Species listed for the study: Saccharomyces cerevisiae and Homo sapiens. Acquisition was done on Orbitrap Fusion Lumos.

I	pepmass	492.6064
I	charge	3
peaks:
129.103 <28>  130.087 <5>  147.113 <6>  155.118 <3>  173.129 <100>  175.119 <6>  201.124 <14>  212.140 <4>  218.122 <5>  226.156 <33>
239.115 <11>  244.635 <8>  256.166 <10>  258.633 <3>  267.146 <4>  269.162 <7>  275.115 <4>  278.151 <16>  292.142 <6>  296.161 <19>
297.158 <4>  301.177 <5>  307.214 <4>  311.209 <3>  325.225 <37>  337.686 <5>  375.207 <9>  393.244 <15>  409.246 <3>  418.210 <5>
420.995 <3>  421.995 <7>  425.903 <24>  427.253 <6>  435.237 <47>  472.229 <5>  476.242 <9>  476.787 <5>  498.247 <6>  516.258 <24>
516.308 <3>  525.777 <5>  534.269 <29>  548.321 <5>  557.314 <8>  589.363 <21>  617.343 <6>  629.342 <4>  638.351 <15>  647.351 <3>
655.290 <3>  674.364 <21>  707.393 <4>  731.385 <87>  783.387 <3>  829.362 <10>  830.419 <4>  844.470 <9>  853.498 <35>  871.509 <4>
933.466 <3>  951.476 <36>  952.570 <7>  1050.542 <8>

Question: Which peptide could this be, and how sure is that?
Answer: SLPKVPAKLS[+79.9663]PMK
How sure: very high

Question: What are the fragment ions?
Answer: 147.113 (y1), 278.151 (y2), 375.207 (y3), 655.290 (y5), 783.387 (y6), 951.476 (y8), 476.242 (y8++), 1050.542 (y9), 525.777 (y9++), 638.351 (y11++), 425.903 (y11+++), 201.124 (b2), 129.103 (y1-H2O), 130.087 (y1-NH3), 557.314 (y5-H3PO4), 853.498 (y8-H3PO4), 933.466 (y8-H2O), 427.253 (y8-H3PO4++), 952.570 (y9-H3PO4), 476.787 (y9-H3PO4++), 589.363 (y11-H3PO4++), 629.342 (y11-H2O++), 409.246 (b4-NH3), 173.129 (a2), 325.225 (int(PKV))